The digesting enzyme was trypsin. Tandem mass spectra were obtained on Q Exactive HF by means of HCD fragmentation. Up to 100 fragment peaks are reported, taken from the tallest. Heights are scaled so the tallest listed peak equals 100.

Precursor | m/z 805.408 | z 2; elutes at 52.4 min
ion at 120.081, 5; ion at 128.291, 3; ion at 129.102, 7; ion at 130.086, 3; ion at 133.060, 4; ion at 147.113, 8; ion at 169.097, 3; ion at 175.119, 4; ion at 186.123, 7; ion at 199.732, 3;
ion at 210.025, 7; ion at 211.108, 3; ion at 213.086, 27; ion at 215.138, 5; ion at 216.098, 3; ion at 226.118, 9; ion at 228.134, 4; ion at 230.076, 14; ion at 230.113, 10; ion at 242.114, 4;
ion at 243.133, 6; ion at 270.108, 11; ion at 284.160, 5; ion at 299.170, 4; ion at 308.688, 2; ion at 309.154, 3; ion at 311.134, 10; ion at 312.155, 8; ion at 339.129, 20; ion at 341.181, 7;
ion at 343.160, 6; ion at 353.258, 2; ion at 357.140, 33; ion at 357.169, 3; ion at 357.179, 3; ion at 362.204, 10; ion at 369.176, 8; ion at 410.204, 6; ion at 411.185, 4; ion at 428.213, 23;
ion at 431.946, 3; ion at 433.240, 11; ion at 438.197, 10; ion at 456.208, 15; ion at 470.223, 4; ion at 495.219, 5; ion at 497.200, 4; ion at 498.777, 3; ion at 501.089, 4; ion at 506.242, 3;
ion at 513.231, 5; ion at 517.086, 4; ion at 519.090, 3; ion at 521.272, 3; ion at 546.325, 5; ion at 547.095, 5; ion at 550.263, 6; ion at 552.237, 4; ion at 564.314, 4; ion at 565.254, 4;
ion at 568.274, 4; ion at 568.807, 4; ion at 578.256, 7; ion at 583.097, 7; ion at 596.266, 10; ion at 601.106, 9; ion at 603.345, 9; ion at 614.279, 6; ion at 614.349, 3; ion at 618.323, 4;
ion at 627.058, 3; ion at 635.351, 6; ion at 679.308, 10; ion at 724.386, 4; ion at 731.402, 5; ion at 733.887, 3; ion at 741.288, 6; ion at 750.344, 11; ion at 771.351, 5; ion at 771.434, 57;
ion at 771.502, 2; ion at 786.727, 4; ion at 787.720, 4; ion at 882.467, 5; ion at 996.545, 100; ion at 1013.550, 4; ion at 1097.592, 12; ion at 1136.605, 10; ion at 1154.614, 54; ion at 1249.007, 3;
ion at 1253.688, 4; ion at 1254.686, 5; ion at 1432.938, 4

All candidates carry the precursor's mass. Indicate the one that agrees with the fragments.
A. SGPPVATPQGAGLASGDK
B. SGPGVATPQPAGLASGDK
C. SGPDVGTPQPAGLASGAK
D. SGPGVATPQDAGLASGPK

C - SGPDVGTPQPAGLASGAK.

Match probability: 0.99
Assignments: {"129.102": "y1-18", "130.086": "y1-17", "147.113": "y1", "169.097": "int. PA", "213.086": "int. PD", "216.098": "int. ASG", "226.118": "int. PQ", "242.114": "b3", "270.108": "int. GPD", "312.155": "int. PDV", "339.129": "b4-18", "357.140": "b4", "362.204": "y4", "369.176": "int. GPDV", "428.213": "a5", "433.240": "y5", "438.197": "b5-18", "456.208": "b5", "470.223": "int. PDVGT", "495.219": "b6-18", "498.777": "y11^2+", "513.231": "b6", "546.325": "y6", "564.314": "int. PQPAGL", "568.807": "y13-18^2+", "596.266": "b7-18", "603.345": "y7", "614.279": "b7", "724.386": "y16-18^2+", "771.434": "y9", "882.467": "y10-17", "996.545": "y11", "1097.592": "y12", "1136.605": "y13-18", "1154.614": "y13", "1253.688": "y14", "1254.686": "y14 iso1"}